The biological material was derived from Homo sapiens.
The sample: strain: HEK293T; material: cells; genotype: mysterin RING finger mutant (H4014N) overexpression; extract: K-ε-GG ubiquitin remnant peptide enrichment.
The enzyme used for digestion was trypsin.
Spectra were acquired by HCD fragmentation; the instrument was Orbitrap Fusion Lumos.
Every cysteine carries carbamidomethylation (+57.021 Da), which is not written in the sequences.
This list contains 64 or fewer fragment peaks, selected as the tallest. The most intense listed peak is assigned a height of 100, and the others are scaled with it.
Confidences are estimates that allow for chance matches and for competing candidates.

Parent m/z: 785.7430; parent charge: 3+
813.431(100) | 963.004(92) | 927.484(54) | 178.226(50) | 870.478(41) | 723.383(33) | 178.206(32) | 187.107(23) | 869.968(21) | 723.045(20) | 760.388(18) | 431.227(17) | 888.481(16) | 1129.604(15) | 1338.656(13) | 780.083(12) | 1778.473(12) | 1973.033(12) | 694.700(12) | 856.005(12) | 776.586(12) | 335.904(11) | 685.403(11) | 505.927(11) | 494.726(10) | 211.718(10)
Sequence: STK(gg)ADIGPNLDQLKDDEILR
Posterior probability: 0.90
Modifications: a diglycine remnant of ubiquitin on K3
Theoretical neutral mass: 2354.2078 Da
Bonds covered: 7 of 19
Fragment annotation: 431.227 (b3) | 760.388 (y6) | 780.083 (parent-NH3^3) | 813.431 (y14^2) | 869.968 (y15^2) | 870.478 (y7-H2O) | 888.481 (y7) | 927.484 (y16^2) | 963.004 (y17^2) | 1129.604 (y9)